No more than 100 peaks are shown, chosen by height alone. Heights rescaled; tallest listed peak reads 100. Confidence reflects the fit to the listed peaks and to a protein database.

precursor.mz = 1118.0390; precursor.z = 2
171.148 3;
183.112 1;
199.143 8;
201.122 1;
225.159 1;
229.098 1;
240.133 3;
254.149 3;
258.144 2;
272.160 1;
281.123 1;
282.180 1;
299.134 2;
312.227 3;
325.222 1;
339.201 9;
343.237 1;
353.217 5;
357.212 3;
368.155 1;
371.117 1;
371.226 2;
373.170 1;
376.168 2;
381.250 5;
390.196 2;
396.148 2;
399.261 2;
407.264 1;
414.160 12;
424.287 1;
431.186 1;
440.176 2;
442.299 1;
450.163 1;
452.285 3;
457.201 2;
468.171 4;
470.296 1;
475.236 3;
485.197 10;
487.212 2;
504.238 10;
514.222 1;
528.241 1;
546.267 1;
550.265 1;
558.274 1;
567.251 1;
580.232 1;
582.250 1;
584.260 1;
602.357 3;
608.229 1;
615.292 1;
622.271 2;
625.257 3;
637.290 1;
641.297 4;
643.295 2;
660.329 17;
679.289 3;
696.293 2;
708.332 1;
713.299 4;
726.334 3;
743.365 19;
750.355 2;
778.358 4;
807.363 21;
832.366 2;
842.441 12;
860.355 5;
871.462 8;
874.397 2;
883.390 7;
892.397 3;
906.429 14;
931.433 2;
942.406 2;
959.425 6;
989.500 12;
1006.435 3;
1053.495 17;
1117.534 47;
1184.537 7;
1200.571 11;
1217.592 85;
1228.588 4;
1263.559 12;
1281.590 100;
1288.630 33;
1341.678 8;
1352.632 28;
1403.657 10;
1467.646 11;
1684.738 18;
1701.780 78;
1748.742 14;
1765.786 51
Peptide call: VVISAPSNDAPMFVM[Oxidation]GVNNEK
Match confidence: very strong, 99%
Mods: oxidation on M15 | Theoretical neutral mass: 2234.0711 Da | Intensity explained: 75% | Cleavages seen: 14 of 20 | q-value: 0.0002 | Precursor neutral mass: 2234.063 Da | Residues the ladder does not order: P6-N8, G16-V17, N19-K21
Annotated peaks:
171.15: a2
183.11: int. IS-18
199.14: b2
201.12: int. IS
229.10: int. PM
254.15: int. ISA-18
258.14: y2-18
272.16: int. ISA
281.12: int. PSN-18
299.13: int. PSN
312.23: b3
371.23: int. VISA
373.17: y3-17
376.17: int. PMF
381.25: b4-18
390.20: y3
399.26: b4
414.16: int. PSND
442.30: a5
452.29: b5-18
457.20: int. VNNE
470.30: b5
475.24: int. PMFV
485.20: int. PSNDA
487.21: y4-17
504.24: y4
582.25: int. PSNDAP
584.26: y10-17^2+
622.27: int. PMFVM[Oxidation]
641.30: y11^2+
643.30: y6-17
660.33: y6
679.29: int. PMFVM[Oxidation]G
743.37: y7-64
807.36: y7
874.40: y16-18^2+
883.39: y16^2+
906.43: y8
989.50: y9-64
1053.50: y9
1184.54: y10
1217.59: y11-64
1281.59: y11
1288.63: y12-64
1352.63: y12
1403.66: y13-64
1467.65: y13
1701.78: y16-64
1748.74: y16-17
1765.79: y16

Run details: The sample was sourced from Polytomella sp. SAG 198.80. Sample conditions: strain: SAG 198.80; material: cells; medium: HBP medium with butyrate (1 gC/L); time: exponential growth phase. Proteolysis: trypsin. The instrument was Q Exactive HF.